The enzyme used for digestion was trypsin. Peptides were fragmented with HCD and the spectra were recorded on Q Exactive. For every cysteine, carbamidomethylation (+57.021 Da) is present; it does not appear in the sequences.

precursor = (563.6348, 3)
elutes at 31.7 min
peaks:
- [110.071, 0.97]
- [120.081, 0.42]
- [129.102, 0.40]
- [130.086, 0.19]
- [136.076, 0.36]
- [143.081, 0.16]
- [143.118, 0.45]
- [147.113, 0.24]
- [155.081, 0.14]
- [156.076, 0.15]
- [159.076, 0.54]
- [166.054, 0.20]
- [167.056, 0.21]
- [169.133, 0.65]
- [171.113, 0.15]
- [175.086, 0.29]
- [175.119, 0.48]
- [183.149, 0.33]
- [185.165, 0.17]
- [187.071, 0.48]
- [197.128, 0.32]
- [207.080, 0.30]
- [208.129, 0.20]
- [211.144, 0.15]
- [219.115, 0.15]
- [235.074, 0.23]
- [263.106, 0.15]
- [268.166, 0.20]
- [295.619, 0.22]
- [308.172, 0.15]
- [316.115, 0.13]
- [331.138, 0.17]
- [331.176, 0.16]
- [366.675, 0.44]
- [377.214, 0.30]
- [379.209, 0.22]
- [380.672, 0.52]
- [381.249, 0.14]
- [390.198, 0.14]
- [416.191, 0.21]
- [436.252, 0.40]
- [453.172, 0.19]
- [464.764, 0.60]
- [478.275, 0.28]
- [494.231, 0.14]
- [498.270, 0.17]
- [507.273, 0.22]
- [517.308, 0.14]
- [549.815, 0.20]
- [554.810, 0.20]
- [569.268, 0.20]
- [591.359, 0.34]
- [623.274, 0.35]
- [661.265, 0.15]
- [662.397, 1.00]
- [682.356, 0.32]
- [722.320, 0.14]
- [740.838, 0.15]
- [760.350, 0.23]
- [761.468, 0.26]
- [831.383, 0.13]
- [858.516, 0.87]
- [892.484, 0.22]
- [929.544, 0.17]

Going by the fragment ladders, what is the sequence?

The precursor ion at m/z 563.6348 carries charge 3+, so its neutral mass is 1687.883 Da.

For the y series, read from the C-terminus and start from water plus a proton (19.018):
y1 175.119: +156.101 = R
y3 379.209: +204.090 = possibly F + G (order not shown)
y4 478.275: +99.066 = V
y5 591.359: +113.084 = L/I
y6 662.397: +71.038 = A
y7 761.468: +99.071 = V
y8 858.516: +97.048 = P
y9 929.544: +71.028 = A
Last y -> MH+ (whole peptide): 759.35 = a stretch that the mass alone does not identify

From the N-terminus, the b series, with one proton (1.007) as its origin:
b2 171.113: +170.106 = possibly A + V, or G + L/I (order not shown)
b3 308.172: +137.059 = H
b5 494.231: +186.059 = possibly A + D, or E + G (order not shown)
b6 623.274: +129.043 = E
b7 760.350: +137.076 = H
b8 831.383: +71.033 = A

From these steps alone: (170.106 Da)H(186.059 Da)EHAPVALV(204.090 Da)R. I and L are not distinguished.

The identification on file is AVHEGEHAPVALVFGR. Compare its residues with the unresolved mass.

AV weighs 170.106, for the gap of 170.106.
EG weighs 186.064, for the gap of 186.059.
FG weighs 204.090, for the gap of 204.090.
Calculated mass 1687.879 Da; observed 1687.883 Da.

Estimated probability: 99%
Peak assignments: 110.071 (immonium H), 120.081 (immonium F), 143.118 (a2+), 159.076 (internal-EG-CO), 169.133 (internal-PV-CO), 171.113 (b2+), 175.119 (y1+), 187.071 (internal-EG), 197.128 (internal-PV), 219.115 (b4++), 268.166 (internal-APV), 308.172 (b3+), 316.115 (internal-EGE), 379.209 (y3+), 380.672 (b7++), 381.249 (internal-PVAL), 416.191 (b8++), 453.172 (internal-HEGE), 478.275 (y4+), 494.231 (b5+), 591.359 (y5+), 623.274 (b6+), 662.397 (y6+), 682.356 (y13-H2O++), 760.350 (b7+), 761.468 (y7+), 831.383 (b8+), 858.516 (y8+), 929.544 (y9+)